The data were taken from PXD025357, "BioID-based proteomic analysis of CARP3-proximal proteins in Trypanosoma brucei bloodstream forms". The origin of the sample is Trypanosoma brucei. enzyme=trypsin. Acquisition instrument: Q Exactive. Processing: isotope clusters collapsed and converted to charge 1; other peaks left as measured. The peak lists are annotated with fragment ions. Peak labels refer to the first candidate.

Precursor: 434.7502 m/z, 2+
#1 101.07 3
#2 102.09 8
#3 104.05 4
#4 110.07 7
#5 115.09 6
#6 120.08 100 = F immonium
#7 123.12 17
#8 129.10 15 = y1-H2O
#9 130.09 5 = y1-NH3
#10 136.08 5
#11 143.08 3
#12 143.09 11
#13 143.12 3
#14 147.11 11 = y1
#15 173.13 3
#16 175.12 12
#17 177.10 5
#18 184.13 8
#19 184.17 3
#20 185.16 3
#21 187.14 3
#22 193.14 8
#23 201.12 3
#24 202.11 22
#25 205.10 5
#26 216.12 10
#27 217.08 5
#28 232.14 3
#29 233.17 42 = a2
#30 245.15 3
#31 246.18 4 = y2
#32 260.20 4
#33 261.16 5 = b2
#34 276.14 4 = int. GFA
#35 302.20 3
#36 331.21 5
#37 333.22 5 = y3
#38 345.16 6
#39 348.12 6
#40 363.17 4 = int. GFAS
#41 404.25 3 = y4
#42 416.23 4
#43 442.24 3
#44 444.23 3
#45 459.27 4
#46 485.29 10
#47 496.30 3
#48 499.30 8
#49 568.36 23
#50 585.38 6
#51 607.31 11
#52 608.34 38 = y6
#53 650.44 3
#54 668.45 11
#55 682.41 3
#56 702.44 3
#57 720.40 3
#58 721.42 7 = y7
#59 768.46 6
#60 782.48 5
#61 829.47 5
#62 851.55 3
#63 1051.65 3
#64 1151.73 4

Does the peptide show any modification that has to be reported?
No, there is none to report.

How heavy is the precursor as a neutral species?
It comes to 867.486 Da, via (m/z − 1.00728) × 2.

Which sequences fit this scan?
FIGFASVK
ID confidence: 0.99

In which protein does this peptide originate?
Uncharacterized protein (TB927.1.2970, Q4GYS7), residues 74 to 81.

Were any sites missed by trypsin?
No site was missed.

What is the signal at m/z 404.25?
m/z 404.25, ion y4, the last 4 residues (ASVK), charge 1+.